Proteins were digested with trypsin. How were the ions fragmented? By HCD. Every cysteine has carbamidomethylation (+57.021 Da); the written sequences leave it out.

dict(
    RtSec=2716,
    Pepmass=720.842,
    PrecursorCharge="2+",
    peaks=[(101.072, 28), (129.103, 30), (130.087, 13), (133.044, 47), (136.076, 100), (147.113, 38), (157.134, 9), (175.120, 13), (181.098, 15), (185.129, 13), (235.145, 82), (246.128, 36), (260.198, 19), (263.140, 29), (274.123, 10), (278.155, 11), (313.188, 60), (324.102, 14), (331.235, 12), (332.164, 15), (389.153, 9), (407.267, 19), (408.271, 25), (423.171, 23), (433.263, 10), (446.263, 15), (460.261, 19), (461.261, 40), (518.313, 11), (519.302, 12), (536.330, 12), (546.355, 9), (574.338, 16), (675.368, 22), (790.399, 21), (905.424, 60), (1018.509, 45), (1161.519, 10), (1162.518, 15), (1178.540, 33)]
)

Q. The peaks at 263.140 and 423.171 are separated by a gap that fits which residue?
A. The step is 160.031; cysteine (C) with carbamidomethylation has residue mass 160.031 and matches it.

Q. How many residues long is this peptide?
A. Residues: 12.

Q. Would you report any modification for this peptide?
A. No modifications to list.

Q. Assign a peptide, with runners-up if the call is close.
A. VYCLDDTQDALK
Estimated confidence: almost certain

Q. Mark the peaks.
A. 136.076: imm. Y; 235.145: a2; 905.424: y8; 133.044: imm. C(cam); 1018.509: y9; 147.113: y1; 246.128: int(CL-CO); 1178.540: y10; 129.103: y1-H2O; 263.140: b2; 101.072: imm. Q; 423.171: b3; 675.368: y6; 790.399: y7; 260.198: y2; 1162.518: y10-NH3 iso1; 446.263: y4; 324.102: int(YC); 130.087: y1-NH3; 185.129: int(AL); 331.235: y3; 1161.519: y10-NH3; 274.123: int(CL); 157.134: int(AL-CO); 389.153: int(CLD)

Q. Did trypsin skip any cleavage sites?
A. No missed sites.

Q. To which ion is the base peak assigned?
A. m/z 136.076 represents imm. Y, namely the immonium ion of tyrosine.

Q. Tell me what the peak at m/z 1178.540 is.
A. The peak at m/z 1178.540 is assigned to y10, which represents the last 10 residues (CLDDTQDALK), charge 1+.

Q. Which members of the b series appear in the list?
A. b2 and b3.